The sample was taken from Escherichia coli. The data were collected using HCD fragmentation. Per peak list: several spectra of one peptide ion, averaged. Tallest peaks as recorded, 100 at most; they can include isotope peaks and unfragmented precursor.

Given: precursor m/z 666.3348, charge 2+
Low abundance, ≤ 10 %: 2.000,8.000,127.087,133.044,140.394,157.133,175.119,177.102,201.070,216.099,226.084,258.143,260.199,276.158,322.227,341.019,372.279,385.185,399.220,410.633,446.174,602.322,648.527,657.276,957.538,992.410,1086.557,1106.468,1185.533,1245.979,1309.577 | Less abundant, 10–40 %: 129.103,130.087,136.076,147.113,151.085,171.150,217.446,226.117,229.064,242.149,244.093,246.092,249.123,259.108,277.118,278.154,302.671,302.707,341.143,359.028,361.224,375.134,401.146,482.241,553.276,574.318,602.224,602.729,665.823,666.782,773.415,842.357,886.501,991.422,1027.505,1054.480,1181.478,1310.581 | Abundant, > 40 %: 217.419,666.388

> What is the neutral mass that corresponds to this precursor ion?
1330.655 Da, found by subtracting 1.00728 from the m/z and multiplying the difference by 2.

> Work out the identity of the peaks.
129.103 (y1-H2O), 130.087 (y1-NH3), 147.113 (y1), 229.064 (b2-NH3), 246.092 (b2), 260.199 (y2), 375.134 (b3), 385.185 (internal AQNA), 446.174 (b4), 574.318 (y5), 773.415 (y7), 886.501 (y8), 957.538 (y9)

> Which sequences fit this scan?
MNEALAQNAELK (99%)

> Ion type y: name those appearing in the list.
y1, y2, y5, y7, y8 and y9.

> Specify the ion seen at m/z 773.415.
At m/z 773.415 the ion is y7, which denotes the last 7 residues (AQNAELK), charge 1+.